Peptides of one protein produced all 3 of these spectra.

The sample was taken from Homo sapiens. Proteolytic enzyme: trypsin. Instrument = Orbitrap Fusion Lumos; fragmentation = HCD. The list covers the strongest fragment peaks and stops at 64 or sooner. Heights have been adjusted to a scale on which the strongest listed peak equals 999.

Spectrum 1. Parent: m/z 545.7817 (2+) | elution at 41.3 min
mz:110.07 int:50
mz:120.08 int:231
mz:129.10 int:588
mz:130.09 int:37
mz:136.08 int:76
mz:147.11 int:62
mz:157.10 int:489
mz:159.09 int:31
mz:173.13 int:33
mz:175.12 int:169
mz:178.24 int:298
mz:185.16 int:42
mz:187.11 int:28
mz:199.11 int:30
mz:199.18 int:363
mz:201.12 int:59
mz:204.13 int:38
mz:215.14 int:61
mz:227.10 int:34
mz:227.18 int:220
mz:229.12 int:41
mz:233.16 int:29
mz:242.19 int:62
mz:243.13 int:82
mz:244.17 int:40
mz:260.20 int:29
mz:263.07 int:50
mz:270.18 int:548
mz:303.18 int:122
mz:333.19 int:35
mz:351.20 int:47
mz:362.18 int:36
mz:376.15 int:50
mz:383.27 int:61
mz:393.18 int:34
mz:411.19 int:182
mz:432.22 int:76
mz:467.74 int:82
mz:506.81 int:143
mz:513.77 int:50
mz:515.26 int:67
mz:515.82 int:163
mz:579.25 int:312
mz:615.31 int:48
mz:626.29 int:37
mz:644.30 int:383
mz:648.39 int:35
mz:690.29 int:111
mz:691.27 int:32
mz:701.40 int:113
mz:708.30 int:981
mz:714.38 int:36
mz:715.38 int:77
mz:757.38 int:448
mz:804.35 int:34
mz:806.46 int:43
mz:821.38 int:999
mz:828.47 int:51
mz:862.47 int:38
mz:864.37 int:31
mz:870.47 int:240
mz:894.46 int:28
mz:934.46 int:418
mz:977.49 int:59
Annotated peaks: 129.10 a1, 157.10 b1, 175.12 y1, 199.18 LI-CO internal, 215.14 IE-CO internal, 227.18 LI internal, 242.19 a2, 243.13 IE internal, 270.18 b2, 303.18 y2, 383.27 b3, 411.19 y6^2+, 432.22 y3, 467.74 y7^2+, 515.26 y4-CH4SO, 579.25 y4, 644.30 y5-CH4SO, 690.29 y5-H2O, 691.27 y5-NH3, 708.30 y5, 757.38 y6-CH4SO, 804.35 y6-NH3, 821.38 y6, 870.47 y7-CH4SO, 934.46 y7
Best match: (+43.01)-LLIEM(+15.99)EQR
Conf.: 0.85

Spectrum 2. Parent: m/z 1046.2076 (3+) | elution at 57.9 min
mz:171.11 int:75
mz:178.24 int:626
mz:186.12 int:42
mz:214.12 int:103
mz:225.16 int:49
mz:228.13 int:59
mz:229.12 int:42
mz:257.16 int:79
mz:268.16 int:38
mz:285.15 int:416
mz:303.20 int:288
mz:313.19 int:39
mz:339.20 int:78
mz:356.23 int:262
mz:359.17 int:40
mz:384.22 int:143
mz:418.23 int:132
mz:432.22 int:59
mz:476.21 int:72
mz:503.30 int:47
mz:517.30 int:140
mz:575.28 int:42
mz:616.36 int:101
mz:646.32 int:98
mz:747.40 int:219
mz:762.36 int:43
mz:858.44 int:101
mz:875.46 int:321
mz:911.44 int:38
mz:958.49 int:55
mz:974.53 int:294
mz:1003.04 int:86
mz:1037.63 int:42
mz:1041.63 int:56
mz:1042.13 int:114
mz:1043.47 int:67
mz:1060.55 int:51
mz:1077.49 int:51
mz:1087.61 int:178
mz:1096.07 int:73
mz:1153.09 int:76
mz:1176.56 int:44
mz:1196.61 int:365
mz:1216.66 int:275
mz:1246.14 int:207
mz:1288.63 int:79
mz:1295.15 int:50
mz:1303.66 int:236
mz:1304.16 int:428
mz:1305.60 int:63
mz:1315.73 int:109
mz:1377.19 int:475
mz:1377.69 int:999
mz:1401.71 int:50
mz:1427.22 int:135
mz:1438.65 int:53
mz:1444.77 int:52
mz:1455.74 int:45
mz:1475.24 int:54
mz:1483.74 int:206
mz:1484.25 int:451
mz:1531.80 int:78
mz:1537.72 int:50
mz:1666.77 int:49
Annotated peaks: 171.11 b2, 214.12 VGG internal, 228.13 b3, 229.12 EV internal, 257.16 a4, 285.15 b4, 303.20 y3, 313.19 VGGV internal, 356.23 a5, 359.17 VQM internal, 384.22 b5, 418.23 y4, 517.30 y5, 616.36 y6, 646.32 b7, 747.40 y7, 858.44 y8-NH3, 875.46 y8, 911.44 b18^2+, 974.53 y9, 1003.04 y18^2+, 1060.55 y19^2+, 1087.61 y10, 1096.07 y20^2+, 1153.09 y21^2+, 1196.61 y22^2+, 1216.66 y11, 1246.14 y23^2+, 1288.63 b13, 1295.15 y24-NH3^2+, 1303.66 y24^2+, 1304.16 y24^2+ 13C, 1315.73 y12, 1377.19 y25^2+, 1377.69 y25^2+ 13C, 1401.71 b14, 1444.77 y13, 1475.24 y28-NH3^2+, 1483.74 y28^2+, 1484.25 y28^2+ 13C, 1531.80 y14
Best match: AVGGVFDVSNADRLGFSEVELVQMVVDGVK
Conf.: 0.99

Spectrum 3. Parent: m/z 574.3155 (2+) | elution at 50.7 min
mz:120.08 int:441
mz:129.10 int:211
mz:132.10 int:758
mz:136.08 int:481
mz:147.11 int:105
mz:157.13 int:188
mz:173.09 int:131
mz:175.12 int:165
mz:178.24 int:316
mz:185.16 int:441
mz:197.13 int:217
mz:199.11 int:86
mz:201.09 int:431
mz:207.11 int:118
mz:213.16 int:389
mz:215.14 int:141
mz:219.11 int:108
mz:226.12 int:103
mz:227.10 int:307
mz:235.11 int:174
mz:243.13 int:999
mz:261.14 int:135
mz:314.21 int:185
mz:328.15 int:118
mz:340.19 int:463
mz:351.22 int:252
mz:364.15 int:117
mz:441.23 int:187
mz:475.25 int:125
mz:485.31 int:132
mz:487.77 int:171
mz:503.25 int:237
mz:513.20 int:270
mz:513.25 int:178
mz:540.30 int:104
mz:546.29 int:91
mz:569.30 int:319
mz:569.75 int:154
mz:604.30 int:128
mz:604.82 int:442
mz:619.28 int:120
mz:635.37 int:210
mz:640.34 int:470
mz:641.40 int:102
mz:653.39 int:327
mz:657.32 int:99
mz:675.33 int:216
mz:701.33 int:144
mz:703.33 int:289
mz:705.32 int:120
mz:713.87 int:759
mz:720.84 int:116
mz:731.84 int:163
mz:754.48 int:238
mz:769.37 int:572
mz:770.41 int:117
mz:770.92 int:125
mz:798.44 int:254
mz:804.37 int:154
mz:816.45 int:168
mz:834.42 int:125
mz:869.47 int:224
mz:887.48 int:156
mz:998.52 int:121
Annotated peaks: 132.10 y1, 136.08 imm Y, 185.16 a2, 213.16 b2, 243.13 y2-H2O, 261.14 y2, 314.21 b3, 328.15 TPE internal, 340.19 PEL internal, 364.15 YAE internal, 441.23 LTPE internal, 503.25 PELY internal, 540.30 b5, 635.37 b6-H2O, 653.39 b6, 703.33 PELYAE internal, 798.44 b7-H2O, 816.45 b7, 834.42 y7, 869.47 b8-H2O, 887.48 b8, 998.52 b9-H2O
Best match: VLTPELYAEL
Conf.: 0.99

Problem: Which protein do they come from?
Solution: Creatine kinase B-type (CKB, P12277).

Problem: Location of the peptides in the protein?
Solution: VLTPELYAEL (33-42), AVGGVFDVSNADRLGFSEVELVQMVVDGVK (329-358), LLIEMEQR (359-366).

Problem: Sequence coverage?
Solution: 48 of the 381 residues, or 13%.